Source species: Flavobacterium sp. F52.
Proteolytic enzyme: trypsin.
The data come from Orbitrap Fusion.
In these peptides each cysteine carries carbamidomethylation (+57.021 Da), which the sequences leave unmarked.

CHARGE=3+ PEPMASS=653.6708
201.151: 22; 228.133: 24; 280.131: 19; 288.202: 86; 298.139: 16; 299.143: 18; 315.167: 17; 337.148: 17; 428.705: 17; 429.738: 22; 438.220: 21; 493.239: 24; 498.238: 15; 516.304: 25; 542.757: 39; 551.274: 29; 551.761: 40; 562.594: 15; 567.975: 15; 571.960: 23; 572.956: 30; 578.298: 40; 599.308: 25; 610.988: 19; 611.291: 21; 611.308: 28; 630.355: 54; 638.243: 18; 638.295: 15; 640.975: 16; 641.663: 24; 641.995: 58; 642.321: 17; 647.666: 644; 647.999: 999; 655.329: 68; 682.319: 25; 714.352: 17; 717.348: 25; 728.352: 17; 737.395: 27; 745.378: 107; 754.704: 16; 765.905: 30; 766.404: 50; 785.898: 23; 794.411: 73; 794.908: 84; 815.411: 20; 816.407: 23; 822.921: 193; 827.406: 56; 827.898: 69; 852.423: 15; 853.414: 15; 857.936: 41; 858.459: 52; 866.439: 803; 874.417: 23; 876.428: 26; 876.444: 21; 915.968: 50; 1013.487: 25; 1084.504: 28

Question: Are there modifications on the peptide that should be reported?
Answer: No modification to report.

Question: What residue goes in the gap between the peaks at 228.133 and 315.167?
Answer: The observed gap, 87.034, agrees with the residue mass of serine (S), 87.032.

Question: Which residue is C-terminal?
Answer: The residue is arginine (R).

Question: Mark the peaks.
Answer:
  288.202 y2
  516.304 y4
  630.355 y5
  745.378 y6
  858.459 y7
  429.738 y7^2+
  737.395 y13^2+
  765.905 y14^2+
  794.411 y15^2+
  822.921 y16^2+
  866.439 y17^2+
  915.968 y18^2+
  610.988 y18^3+
  228.133 b2
  315.167 b3
  551.274 b12^2+
  728.352 y6-NH3
  785.898 y15-NH3^2+
  857.936 y17-NH3^2+
  298.139 b3-NH3
  682.319 b8-NH3
  1013.487 b11-NH3
  1084.504 b12-NH3
  542.757 b12-NH3^2+
  599.308 b13-NH3^2+
  827.406 b17-H2O^2+
  827.898 b17-NH3^2+
  647.666 precursor-H2O^3+
  647.999 precursor-NH3^3+
  766.404 y14^2+ 13C
  794.908 y15^2+ 13C

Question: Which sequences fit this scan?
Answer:
* QVSGGGGRPSFAIDNLDIR (99%)